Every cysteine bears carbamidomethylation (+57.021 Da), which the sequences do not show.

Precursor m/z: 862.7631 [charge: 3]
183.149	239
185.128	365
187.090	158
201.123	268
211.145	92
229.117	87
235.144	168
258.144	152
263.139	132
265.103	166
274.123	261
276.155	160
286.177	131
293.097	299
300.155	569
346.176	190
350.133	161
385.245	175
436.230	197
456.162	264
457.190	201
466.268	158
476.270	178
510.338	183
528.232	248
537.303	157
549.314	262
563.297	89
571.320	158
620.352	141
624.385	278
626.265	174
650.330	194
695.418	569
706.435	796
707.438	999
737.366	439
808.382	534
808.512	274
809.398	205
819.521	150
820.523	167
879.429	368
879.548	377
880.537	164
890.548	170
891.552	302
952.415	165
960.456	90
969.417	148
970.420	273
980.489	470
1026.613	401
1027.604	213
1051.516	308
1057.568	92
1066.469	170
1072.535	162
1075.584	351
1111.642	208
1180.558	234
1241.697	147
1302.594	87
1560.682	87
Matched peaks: 510.338 -> y4, 624.385 -> y5 +N, 695.418 -> y6 +A, 808.512 -> y7 +L, 879.548 -> y8 +A, 1026.613 -> y9 +F, 185.128 -> b2 +LA, 300.155 -> b3 +D, 1072.535 -> b10, 1302.594 -> b12 +DD, 1560.682 -> b14 +EE, 436.230 -> int LANH
Candidates, best first: {"LADIDKDGMLDDEEFALANHLIK": "90%"}
Elemental formula: C113H180N28O39S; Monoisotopic mass: 2585.2683 Da; Intensity explained: 23%; Backbone bonds with an ion: 10 of 22; Source protein: EH domain-containing protein 3 (Ehd3, Q9QXY6); Protein's organism: Mus musculus; Observed mass: 2585.267 Da

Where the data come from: Organism(s): Mus musculus. Conditions of this sample: material: whole brain lysate immunoprecipitate; treatment: control IgG IP; extract: gel plug in-gel tryptic digest. The protease here was trypsin. Run on Q Exactive Plus.